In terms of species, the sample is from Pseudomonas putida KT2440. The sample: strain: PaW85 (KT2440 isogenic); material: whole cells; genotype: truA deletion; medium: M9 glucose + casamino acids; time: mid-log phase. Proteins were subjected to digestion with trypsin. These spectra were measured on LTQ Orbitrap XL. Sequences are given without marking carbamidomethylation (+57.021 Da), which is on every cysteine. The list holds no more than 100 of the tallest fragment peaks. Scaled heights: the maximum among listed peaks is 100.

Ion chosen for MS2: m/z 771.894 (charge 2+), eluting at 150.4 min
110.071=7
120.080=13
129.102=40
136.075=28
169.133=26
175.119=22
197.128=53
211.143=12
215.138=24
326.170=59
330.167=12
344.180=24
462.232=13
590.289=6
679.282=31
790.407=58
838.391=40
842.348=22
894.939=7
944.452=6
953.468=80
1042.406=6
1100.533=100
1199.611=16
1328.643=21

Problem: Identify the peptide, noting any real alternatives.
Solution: ITEVFYSLQGETR
Estimated probability: 99%

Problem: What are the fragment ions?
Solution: 120.08 (Imm-F), 136.08 (Imm-Y), 175.12 (y1+), 197.13 (b2-H2O+), 215.14 (b2+), 326.17 (b3-H2O+), 330.17 (int(TEV)), 344.18 (b3+), 462.23 (y4+), 590.29 (y5+), 790.41 (y7+), 953.47 (y8+), 1100.53 (y9+), 1199.61 (y10+), 1328.64 (y11+)

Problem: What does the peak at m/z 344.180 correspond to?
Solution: At m/z 344.180: b3+, corresponding to the first 3 residues (ITE), charge 1+.

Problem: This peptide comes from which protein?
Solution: 7-carboxy-7-deazaguanine synthase (queE, Q88NI4), residues 7 to 19.